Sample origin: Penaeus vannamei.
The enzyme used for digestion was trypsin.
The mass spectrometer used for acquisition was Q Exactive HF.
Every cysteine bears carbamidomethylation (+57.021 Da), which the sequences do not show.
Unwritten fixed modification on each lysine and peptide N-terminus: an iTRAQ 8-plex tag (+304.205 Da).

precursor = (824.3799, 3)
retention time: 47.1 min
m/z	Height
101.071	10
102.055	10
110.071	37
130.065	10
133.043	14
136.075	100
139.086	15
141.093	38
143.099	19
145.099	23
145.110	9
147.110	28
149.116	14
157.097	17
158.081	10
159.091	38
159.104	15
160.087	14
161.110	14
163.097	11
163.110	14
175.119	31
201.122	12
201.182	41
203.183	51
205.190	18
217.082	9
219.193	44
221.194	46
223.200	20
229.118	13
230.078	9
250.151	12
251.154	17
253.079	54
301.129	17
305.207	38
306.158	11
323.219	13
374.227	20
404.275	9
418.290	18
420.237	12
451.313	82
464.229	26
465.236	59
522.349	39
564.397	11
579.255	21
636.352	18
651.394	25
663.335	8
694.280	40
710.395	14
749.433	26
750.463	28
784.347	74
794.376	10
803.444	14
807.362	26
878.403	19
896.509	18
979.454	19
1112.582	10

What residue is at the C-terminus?
Arginine (R)

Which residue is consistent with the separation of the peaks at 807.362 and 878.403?
It works out to 71.041, which fits alanine (A) (residue mass 71.037).

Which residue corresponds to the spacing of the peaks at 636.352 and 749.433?
The step is 113.081; leucine or isoleucine (L/I) has residue mass 113.084 and matches it.

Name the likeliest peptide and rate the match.
  TETIFTDGCYTALN[Deamidated]DSAMR | 0.99

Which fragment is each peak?
Imm-E (102.055), Imm-C(cam) (133.043), Imm-Y (136.075), y1 (175.119), y2 (306.158), y4 (464.229), y5 (579.255), b3 (636.352), y6 (694.280), b4 (749.433), y7 (807.362), y8 (878.403), b5 (896.509), y9 (979.454), b7 (1112.582)